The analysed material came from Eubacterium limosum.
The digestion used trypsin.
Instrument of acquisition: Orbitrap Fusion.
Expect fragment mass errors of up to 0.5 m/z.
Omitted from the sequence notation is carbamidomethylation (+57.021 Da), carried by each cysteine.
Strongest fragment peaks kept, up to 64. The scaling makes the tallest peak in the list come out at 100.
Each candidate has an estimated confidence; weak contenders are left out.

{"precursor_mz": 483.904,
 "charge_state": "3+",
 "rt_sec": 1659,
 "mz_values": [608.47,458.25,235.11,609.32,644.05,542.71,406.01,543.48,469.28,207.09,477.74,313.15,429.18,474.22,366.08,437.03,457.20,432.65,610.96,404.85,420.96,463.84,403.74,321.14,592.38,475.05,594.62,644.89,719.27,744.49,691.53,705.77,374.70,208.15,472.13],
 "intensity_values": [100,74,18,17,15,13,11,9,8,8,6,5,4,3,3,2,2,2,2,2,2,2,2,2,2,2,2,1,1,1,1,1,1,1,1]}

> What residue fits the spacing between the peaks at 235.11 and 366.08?
That is a gap of 130.97, so it matches methionine (M) (residue mass 131.04).

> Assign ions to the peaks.
542.71: y10²⁺; 608.47: y11²⁺ +M; 406.01: y11³⁺; 644.05: y12²⁺ +A; 235.11: b2 +YA; 366.08: b3 +M; 207.09: a2; 469.28: y9²⁺ or y5-H2O

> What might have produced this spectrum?
YAMFEAIHGSAPR [firm, 99%]

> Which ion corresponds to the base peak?
Peak m/z 608.47 -> y11²⁺: the last 11 residues (MFEAIHGSAPR), charge 2+.

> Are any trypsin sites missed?
No.

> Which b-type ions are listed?
b2 and b3.

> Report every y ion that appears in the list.
y10, y11 and y12.